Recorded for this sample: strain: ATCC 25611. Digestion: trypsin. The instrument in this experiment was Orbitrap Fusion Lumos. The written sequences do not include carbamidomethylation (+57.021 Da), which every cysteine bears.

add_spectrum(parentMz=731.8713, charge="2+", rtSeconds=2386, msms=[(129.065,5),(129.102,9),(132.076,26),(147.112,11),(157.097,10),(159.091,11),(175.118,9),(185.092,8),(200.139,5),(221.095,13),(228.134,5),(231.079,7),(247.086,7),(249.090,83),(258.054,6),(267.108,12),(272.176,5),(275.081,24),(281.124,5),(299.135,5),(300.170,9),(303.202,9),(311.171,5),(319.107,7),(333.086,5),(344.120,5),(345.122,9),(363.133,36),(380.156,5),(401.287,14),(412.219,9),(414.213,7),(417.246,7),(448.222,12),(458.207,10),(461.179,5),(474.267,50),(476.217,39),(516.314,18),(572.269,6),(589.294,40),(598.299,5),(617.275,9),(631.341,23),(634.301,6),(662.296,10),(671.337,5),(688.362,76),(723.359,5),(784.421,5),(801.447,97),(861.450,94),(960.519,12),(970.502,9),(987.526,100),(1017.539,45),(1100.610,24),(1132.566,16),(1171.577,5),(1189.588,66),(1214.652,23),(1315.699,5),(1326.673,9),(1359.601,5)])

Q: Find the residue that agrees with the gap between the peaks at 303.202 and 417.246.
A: The two peaks differ by 114.044; this matches asparagine (N), residue mass 114.043.

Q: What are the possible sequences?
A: M[Oxidation]TNLWIVDGNGVK
Conf.: 99%

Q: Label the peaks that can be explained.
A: 147.112 (y1), 303.202 (y3), 417.246 (y4), 474.267 (y5), 589.294 (y6), 688.362 (y7), 801.447 (y8), 987.526 (y9), 1100.610 (y10), 1214.652 (y11), 1315.699 (y12), 249.090 (b2), 363.133 (b3), 476.217 (b4), 662.296 (b5), 129.102 (y1-H2O), 572.269 (y6-NH3), 671.337 (y7-NH3), 784.421 (y8-NH3), 970.502 (y9-NH3), 185.092 (b2-CH4SO), 231.079 (b2-H2O), 299.135 (b3-CH4SO), 345.122 (b3-H2O), 412.219 (b4-CH4SO), 458.207 (b4-H2O), 598.299 (b5-CH4SO), 221.095 (a2), 448.222 (a4), 634.301 (a5), 723.359 (p-NH3^2), 157.097 (internal GV), 200.139 (internal NL-CO), 228.134 (internal NL), 272.176 (internal LW-CO), 300.170 (internal LW), 344.120 (internal DGNG), 414.213 (internal NLW), 159.091 (W immonium)
Likely co-fragmented peptide: NCGDGVMVDDIIR, 2+, precursor 732.33. Ions: 175.118 (y1), 275.081 (b2), 401.287 (y3), 516.314 (y4), 631.341 (y5), 861.450 (y7), 960.519 (y8), 1017.539 (y9), 1132.566 (y10), 1189.588 (y11)